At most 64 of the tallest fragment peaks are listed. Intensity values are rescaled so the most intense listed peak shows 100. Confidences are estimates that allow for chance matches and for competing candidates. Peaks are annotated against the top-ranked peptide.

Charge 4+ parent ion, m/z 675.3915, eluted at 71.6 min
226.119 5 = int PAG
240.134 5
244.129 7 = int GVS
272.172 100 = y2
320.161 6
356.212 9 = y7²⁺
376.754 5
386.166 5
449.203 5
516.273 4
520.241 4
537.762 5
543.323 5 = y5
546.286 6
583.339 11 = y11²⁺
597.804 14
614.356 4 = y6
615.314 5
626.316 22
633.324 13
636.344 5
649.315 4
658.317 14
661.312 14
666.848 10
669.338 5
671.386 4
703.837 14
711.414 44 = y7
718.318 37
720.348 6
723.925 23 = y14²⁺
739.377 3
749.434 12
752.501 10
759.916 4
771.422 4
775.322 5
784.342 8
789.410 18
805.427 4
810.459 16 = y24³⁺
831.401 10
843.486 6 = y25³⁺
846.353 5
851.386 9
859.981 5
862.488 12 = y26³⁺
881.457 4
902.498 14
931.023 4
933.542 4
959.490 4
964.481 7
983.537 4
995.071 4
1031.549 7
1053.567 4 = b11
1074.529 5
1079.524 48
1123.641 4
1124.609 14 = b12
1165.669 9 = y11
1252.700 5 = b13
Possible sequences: {"LGVSGSRPEVAAKPALPTQKPAGTLPR": "90%"}
Modifications: none | Error: +2.9 ppm | Bonds covered: 11 of 26 | Source protein: Uncharacterized protein KIAA1671 (KIAA1671, Q9BY89) | Location: 169-195 | Protein's organism: Homo sapiens
Likely interfering peptide: VGYELKDEIER (2+), giving b3 (320.161), b4 (449.203), y4 (546.286), y5 (661.312), y6 (789.410), y7 (902.498)

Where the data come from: Organisms in this study: Homo sapiens and Mus musculus. enzyme=trypsin. The mass spectrometer was Q Exactive.